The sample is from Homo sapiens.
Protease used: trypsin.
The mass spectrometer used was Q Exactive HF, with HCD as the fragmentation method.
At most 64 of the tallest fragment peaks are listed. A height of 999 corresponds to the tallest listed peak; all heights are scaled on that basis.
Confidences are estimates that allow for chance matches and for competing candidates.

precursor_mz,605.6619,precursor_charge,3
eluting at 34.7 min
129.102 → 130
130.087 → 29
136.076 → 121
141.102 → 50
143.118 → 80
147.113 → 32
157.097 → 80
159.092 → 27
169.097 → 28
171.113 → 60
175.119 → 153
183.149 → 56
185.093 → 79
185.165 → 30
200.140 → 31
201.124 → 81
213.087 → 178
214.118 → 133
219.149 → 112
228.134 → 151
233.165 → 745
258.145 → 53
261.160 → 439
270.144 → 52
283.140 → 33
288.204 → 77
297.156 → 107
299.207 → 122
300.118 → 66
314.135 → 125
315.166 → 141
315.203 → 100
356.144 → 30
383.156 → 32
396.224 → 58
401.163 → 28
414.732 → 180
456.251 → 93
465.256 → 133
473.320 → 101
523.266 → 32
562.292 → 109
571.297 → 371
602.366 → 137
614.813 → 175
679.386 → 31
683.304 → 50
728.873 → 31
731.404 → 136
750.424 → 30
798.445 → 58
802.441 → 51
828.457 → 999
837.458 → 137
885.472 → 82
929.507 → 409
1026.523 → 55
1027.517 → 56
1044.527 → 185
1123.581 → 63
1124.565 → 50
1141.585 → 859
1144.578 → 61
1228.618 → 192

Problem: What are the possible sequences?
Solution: IFVGGLSPDTPEEK[+57.0215]IR
Estimated confidence: fairly high, 90%

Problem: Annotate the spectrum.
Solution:
int(VG-CO)	129.102
int(GL-CO)	143.118
int(VG)	157.097
int(GL)	171.113
y1	175.119
int(SP)	185.093
int(LS)	201.124
int(PD)	213.087
int(VGG)	214.118
int(GGL)	228.134
a2	233.165
int(GLS)	258.145
b2	261.160
y2	288.204
int(EK[+57.0215]-H2O)	297.156
int(K[+57.0215]I)	299.207
int(SPD)	300.118
int(PDT)	314.135
int(EK[+57.0215])	315.166
int(PEE)	356.144
y6(2+)	414.732
y7-H2O(2+)	456.251
y7(2+)	465.256
y3	473.320
y9-H2O(2+)	562.292
y9(2+)	571.297
y4	602.366
y10(2+)	614.813
y5	731.404
y6	828.457
y7	929.507
y8-H2O	1026.523
y8	1044.527
y9-H2O	1123.581
y9-NH3	1124.565
y9	1141.585
y10	1228.618

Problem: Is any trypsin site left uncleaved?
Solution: There are none.

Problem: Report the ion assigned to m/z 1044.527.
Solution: The m/z 1044.527 peak is y8, meaning the last 8 residues (DTPEEKIR), charge 1+.

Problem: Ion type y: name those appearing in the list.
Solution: y1, y2, y3, y4, y5, y6, y7, y8, y9 and y10.